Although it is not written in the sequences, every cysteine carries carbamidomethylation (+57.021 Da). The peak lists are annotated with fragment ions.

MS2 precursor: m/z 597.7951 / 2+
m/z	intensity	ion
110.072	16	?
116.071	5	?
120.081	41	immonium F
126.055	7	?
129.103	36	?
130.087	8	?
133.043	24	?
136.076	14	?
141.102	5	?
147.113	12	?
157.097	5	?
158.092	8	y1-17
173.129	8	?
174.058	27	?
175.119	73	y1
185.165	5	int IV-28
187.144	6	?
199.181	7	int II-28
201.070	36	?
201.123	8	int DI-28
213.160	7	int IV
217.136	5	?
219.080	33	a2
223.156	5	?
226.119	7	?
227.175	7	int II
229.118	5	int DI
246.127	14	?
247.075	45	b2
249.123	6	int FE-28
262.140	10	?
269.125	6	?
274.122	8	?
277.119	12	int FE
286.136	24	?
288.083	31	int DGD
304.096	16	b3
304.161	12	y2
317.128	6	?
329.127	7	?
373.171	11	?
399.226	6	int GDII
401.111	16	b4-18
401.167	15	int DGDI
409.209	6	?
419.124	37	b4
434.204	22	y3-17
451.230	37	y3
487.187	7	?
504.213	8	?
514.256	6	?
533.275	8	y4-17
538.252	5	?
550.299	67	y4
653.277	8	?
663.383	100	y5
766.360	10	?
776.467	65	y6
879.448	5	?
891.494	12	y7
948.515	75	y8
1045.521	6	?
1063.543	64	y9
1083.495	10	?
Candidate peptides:
#1 MDGDIIVFER | confident
Modified residues: none | Theoretical neutral mass: 1193.5751 Da | Precursor error: +0.5 ppm | Matched intensity: 69% | Bonds covered: 9 of 9

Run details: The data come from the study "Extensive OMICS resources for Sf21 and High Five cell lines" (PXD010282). Organisms in this study: Spodoptera frugiperda and Trichoplusia ni. Sample conditions: strain: Sf21; material: cells; extract: tryptic peptides, high pH reversed-phase prefractionated; method: MaxQuant Andromeda peak list, HCD FTMS. Digestion was done with trypsin. These are deconvoluted peaks, so an ion of higher charge, the precursor included, can appear at its 1+ m/z.